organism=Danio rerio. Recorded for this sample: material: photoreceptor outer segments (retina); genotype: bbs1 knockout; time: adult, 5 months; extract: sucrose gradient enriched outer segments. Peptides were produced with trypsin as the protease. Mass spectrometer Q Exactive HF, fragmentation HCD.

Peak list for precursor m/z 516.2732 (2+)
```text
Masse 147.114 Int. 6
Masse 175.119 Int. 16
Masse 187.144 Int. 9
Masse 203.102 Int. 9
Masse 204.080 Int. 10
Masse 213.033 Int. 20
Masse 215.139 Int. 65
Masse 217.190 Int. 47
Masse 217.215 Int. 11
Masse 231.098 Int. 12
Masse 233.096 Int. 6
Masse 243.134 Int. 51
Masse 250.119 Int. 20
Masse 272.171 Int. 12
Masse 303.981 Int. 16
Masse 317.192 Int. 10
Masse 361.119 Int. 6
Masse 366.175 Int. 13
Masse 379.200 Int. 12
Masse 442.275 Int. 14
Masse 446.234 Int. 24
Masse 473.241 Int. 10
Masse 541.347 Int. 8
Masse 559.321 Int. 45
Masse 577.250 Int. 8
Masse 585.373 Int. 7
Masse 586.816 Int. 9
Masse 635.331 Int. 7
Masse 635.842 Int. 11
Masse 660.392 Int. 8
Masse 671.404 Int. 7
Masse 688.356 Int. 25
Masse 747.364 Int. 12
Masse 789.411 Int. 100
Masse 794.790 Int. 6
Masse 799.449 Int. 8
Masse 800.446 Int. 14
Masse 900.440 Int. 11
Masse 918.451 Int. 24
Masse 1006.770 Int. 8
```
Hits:
#1 LETELEAAR, near certain, 99%
Precursor error: +2.3 ppm
Explained intensity: 55%
Cleavages seen: 7 of 8
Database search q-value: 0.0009
Protein's organism: Danio rerio
Observed mass: 1030.532 Da
Residues whose order the peaks leave open: none
Interpreted peaks:
```text
Masse 147.114 Int. 6 [?]
Masse 175.119 Int. 16 [y1+]
Masse 187.144 Int. 9 [?]
Masse 203.102 Int. 9 [internal-ET-CO]
Masse 204.080 Int. 10 [?]
Masse 213.033 Int. 20 [?]
Masse 215.139 Int. 65 [a2+]
Masse 217.190 Int. 47 [?]
Masse 217.215 Int. 11 [?]
Masse 231.098 Int. 12 [internal-ET]
Masse 233.096 Int. 6 [?]
Masse 243.134 Int. 51 [b2+]
Masse 250.119 Int. 20 [?]
Masse 272.171 Int. 12 [?]
Masse 303.981 Int. 16 [?]
Masse 317.192 Int. 10 [y3+]
Masse 361.119 Int. 6 [?]
Masse 366.175 Int. 13 [?]
Masse 379.200 Int. 12 [?]
Masse 442.275 Int. 14 [?]
Masse 446.234 Int. 24 [y4+]
Masse 473.241 Int. 10 [?]
Masse 541.347 Int. 8 [?]
Masse 559.321 Int. 45 [y5+]
Masse 577.250 Int. 8 [?]
Masse 585.373 Int. 7 [?]
Masse 586.816 Int. 9 [?]
Masse 635.331 Int. 7 [?]
Masse 635.842 Int. 11 [?]
Masse 660.392 Int. 8 [?]
Masse 671.404 Int. 7 [?]
Masse 688.356 Int. 25 [y6+]
Masse 747.364 Int. 12 [?]
Masse 789.411 Int. 100 [y7+]
Masse 794.790 Int. 6 [?]
Masse 799.449 Int. 8 [?]
Masse 800.446 Int. 14 [?]
Masse 900.440 Int. 11 [y8-H2O+]
Masse 918.451 Int. 24 [y8+]
Masse 1006.770 Int. 8 [?]
```